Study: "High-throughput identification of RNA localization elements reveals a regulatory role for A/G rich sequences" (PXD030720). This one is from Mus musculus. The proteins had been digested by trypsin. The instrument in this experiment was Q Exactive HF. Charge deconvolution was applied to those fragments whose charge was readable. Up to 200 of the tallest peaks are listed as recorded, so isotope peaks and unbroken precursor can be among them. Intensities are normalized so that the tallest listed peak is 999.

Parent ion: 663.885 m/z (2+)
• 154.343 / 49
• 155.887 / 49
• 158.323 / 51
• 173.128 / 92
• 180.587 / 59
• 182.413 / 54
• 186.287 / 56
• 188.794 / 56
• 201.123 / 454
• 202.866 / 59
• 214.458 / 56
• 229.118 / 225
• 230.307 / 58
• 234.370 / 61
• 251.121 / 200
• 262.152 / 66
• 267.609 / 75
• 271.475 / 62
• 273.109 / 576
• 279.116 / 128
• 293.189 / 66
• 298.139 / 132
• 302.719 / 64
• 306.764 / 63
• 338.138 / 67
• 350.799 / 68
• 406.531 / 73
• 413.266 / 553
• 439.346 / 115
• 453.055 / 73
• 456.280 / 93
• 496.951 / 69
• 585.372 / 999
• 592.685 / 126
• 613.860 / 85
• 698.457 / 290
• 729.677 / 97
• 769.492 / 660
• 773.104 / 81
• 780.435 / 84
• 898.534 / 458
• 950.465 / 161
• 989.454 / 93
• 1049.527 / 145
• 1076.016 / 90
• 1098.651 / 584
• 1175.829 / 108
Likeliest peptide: VESLEALPILSR
Reliability: 99%
Other contenders: none
PTMs: none
Molecular formula: C59H103N15O19
Explained intensity: 48%
Bonds covered: 6 of 11
Taxon: Mus musculus
Precursor neutral mass: 1325.755 Da
Stretches of unproven order: V1-E2, S3-L4, P8-L10, S11-R12
Assignments:
201.123	a_2
229.118	b_2
262.152	y_2
298.139	b_3-H2O
585.372	y_5
698.457	y_6
769.492	y_7
898.534	y_8
1098.651	y_10